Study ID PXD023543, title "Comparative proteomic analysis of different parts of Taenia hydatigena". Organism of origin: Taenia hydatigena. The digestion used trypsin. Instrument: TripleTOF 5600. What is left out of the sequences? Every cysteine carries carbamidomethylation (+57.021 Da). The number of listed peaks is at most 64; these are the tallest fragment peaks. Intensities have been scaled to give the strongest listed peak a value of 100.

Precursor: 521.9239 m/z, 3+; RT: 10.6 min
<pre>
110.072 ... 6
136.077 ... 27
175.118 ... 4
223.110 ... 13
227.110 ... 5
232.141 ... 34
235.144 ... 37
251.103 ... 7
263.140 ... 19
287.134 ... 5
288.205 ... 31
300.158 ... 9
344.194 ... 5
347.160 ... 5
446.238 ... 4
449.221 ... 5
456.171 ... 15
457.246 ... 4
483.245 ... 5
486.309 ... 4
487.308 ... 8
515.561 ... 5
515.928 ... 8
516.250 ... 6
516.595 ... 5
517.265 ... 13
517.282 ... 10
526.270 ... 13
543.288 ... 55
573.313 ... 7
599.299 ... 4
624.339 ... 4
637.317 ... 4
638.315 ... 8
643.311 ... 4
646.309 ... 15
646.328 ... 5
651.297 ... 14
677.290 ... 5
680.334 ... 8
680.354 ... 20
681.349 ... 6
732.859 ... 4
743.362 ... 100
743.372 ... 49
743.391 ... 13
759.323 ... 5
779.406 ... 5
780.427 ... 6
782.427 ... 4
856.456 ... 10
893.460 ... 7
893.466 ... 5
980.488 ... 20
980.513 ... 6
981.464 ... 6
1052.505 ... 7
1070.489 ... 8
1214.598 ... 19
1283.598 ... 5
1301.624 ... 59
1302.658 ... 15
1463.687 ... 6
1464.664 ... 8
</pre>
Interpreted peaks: y1 +R (175.118), y2 +G (232.141), y3 +D (347.160), y4 +V (446.238), y5 +P (543.288), y6 +H (680.354), y7 +V (779.406), y8 +N (893.460), y9 +S (980.488), y10(2+) +A (526.270), y11 +Y (1214.598), y12 +S (1301.624), y13 +Y (1464.664), y13(2+) (732.859), b2 +VY (263.140), y10-H2O(2+) (517.265), y12-H2O (1283.598), a2 (235.144), p-H2O(3+) (515.928), p-NH3(3+) (516.250), YS-CO internal (223.110), YS internal (251.103), H immonium (110.072), Y immonium (136.077)
Putative IDs:
1) VYSYASNVHPVDGR [99%]
Monoisotopic mass: 1562.7478 Da; Precursor mass error: +1.4 ppm; Share of listed intensity explained: 48%; Backbone bonds with an ion: 13 of 13; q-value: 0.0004; Measured neutral mass: 1562.750 Da; Residues whose order the peaks leave open: none